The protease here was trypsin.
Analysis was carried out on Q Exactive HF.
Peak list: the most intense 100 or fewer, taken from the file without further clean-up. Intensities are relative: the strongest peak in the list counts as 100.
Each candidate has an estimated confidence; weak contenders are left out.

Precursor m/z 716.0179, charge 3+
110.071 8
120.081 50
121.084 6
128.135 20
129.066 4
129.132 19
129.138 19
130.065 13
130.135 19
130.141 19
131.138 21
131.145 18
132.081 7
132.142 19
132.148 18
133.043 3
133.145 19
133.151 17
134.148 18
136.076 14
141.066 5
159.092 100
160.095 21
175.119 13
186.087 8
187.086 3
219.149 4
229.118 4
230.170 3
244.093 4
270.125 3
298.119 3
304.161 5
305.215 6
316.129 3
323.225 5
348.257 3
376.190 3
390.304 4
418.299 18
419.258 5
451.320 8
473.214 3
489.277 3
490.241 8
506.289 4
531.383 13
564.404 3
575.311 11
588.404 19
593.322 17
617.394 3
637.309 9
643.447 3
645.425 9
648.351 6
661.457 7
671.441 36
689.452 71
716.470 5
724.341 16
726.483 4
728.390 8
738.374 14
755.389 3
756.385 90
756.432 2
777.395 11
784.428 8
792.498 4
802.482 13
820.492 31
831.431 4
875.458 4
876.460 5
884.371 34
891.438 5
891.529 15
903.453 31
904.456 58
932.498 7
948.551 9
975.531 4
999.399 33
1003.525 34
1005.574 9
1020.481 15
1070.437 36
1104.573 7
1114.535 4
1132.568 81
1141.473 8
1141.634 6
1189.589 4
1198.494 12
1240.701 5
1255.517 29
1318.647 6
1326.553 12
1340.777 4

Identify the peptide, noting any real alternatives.
[+304.2071]-LLGTMAGGAADC[+57.0215]SFWER
Probability: 99%

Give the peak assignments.
F immonium = 120.081, F immonium isotope = 121.084, reporter ion = 128.135, internal-AG = 129.066, reporter ion = 129.132, reporter ion = 129.138, reporter ion = 130.135, reporter ion = 130.141, reporter ion = 131.138, reporter ion = 131.145, reporter ion = 132.142, reporter ion = 132.148, C(cam) immonium = 133.043, reporter ion = 133.145, reporter ion = 133.151, reporter ion = 134.148, W immonium = 159.092, W immonium isotope = 160.095, y1 = 175.119, internal-AGG = 186.087, internal-WE-H2O = 298.119, y2 = 304.161, intact tag = 305.215, internal-WE = 316.129, a1 = 390.304, b1 = 418.299, y3-NH3 = 473.214, y3 = 490.241, b2 = 531.383, b3 = 588.404, y4 = 637.309, a4 = 661.457, b4-H2O = 671.441, b4 = 689.452, y5 = 724.341, a5 = 792.498, b5-H2O = 802.482, b5 = 820.492, y6 = 884.371, b6 = 891.529, b7 = 948.551, y7 = 999.399, b8 = 1005.574, y8 = 1070.437, y9 = 1141.473, y10 = 1198.494, y11 = 1255.517, y12 = 1326.553

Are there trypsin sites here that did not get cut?
None present.

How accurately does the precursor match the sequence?
The m/z should be 716.0175 in theory, so the error is +0.5 ppm.